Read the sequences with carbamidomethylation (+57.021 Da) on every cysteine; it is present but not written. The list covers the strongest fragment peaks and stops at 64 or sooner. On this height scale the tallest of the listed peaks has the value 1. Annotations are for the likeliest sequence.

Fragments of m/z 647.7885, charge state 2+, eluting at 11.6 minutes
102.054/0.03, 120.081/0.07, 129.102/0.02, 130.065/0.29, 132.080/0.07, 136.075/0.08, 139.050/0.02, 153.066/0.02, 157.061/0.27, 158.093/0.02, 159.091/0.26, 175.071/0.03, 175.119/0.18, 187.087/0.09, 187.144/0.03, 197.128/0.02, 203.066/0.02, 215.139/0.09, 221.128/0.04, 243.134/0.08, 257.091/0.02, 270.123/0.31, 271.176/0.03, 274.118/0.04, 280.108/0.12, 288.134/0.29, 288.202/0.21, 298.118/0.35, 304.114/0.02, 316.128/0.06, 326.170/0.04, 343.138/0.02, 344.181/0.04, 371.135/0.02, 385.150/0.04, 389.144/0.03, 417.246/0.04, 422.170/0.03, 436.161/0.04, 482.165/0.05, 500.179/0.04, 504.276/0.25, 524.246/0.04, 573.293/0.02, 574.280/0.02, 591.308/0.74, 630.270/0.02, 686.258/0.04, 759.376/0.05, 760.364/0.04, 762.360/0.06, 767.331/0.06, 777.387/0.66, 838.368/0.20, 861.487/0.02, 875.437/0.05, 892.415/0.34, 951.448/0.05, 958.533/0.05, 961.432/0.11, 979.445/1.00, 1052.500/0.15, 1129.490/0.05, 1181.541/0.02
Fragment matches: 175.119: y1 +R; 288.202: y2 +L; 417.246: y3 +E; 504.276: y4 +S; 591.308: y5 +S; 777.387: y6 +W; 892.415: y7 +D; 979.445: y8 +S; 316.128: b2 +EW; 158.093: y1-NH3; 271.176: y2-NH3; 573.293: y5-H2O; 574.280: y5-NH3; 759.376: y6-H2O; 760.364: y6-NH3; 961.432: y8-H2O; 298.118: b2-H2O; 385.150: b3-H2O; 500.179: b4-H2O; 686.258: b5-H2O; 102.054: a1; 288.134: a2; 157.061: int SS-H2O; 175.071: int SS; 203.066: int SD; 215.139: int EL-CO; 243.134: int EL; 274.118: int WS; 304.114: int SSE; 371.135: int WSD-H2O; 389.144: int WSD; 159.091: imm(W)
Call: EWSDWSSELR, probability 99%
PTMs: none
Elemental formula: C57H79N15O20
Precursor neutral mass: 1293.562 Da

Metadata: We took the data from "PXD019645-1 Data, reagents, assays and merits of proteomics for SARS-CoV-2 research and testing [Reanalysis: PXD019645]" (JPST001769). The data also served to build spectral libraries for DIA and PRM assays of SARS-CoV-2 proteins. Digestion protease: trypsin. Instrument = Orbitrap Fusion Lumos.